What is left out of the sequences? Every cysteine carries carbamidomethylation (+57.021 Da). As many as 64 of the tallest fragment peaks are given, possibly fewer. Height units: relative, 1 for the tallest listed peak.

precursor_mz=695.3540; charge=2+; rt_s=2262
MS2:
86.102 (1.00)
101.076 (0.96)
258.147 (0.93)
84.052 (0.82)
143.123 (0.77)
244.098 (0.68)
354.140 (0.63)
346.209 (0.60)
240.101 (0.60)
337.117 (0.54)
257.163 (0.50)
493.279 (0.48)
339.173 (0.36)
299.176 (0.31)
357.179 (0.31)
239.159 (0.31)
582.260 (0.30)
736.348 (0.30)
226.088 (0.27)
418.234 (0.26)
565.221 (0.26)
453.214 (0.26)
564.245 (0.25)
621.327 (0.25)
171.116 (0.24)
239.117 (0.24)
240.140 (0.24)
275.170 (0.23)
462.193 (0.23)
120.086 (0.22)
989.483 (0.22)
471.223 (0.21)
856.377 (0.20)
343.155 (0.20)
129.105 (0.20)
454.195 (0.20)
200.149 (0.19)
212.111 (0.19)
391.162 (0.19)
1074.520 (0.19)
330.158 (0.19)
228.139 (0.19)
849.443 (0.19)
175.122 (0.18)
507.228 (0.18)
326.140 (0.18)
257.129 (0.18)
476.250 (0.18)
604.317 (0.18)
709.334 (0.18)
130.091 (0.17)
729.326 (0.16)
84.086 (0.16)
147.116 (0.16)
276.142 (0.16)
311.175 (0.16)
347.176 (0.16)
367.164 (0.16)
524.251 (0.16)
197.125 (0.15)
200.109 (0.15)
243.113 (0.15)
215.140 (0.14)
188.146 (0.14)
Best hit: GLQQNLDQFAQK - very high, 99%
Formula: C60H96N18O20
Precursor error: -8.2 ppm
Share of listed intensity explained: 37%
Bonds covered: 9 of 11
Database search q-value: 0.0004
Residues whose order the peaks leave open: G1-L2, Q4-N5
Peak assignments:
258.147 → y2-NH3
143.123 → a2
346.209 → y3
257.163 → y2-H2O
493.279 → y4
299.176 → b3
357.179 → LDQ internal
736.348 → y6
621.327 → y5
171.116 → b2
275.170 → y2
462.193 → DQFA internal
471.223 → QNLD internal
129.105 → y1-H2O
391.162 → DQF internal
1074.520 → y9-NH3
849.443 → y7
476.250 → y4-NH3
604.317 → y5-NH3
130.091 → y1-NH3
147.116 → y1
347.176 → QFA internal
524.251 → b5-NH3

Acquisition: Experimental condition: organism: Helicobacter pylori. The peptides come from proteins digested with trypsin.